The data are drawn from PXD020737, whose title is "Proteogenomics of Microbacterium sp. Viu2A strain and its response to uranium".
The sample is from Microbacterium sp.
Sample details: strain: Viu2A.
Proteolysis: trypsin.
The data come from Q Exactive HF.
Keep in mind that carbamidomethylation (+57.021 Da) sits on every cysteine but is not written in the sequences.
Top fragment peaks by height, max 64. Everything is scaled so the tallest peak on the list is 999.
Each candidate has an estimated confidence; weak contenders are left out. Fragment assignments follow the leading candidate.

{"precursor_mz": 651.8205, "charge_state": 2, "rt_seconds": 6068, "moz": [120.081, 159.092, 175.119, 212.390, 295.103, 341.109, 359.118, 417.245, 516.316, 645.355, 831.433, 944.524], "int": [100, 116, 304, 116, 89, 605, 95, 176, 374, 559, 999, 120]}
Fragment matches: 175.119 = y1, 417.245 = y3, 516.316 = y4, 645.355 = y5, 831.433 = y6, 944.524 = y7, 359.118 = b4, 341.109 = b4-H2O, 159.092 = W immonium
Proposed peptides:
* EGGDLWEVLER - 0.99
Mods: none; Chemical formula: C57H87N15O20; Calculated monoisotopic mass: 1301.6252 Da; Observed mass: 1301.626 Da